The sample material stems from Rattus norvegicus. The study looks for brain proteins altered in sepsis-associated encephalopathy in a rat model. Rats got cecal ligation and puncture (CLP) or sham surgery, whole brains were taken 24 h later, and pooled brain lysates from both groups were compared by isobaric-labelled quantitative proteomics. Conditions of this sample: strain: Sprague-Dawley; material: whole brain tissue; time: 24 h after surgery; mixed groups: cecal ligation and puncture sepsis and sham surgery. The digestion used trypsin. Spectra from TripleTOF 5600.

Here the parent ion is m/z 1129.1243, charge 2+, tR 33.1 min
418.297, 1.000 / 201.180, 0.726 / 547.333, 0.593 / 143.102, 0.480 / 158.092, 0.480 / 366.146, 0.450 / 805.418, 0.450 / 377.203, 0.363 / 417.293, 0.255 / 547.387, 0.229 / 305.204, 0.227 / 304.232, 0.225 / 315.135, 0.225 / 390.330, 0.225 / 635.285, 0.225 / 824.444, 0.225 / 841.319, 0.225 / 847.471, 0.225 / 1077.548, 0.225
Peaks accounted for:
| m/z | ion |
|---|---|
| 377.203 | y3 +MAR |
| 635.285 | y5 +EE |
| 418.297 | b1 +[+304.2054]-L |
| 547.333 | b2 +E |
| 805.418 | b4 +EE |
| 1077.548 | b7 +GQS |
| 158.092 | y1-NH3 |
Possible sequences:
1. [+304.2054]-LEEEGQSLK[+304.2054]EEMAR (90%)
Modifications: an iTRAQ 8-plex tag on the N-terminus and an iTRAQ 8-plex tag on K9
Intensity explained: 47%
Bonds covered: 6 of 13
Organism: Rattus norvegicus
Observed mass: 2256.234 Da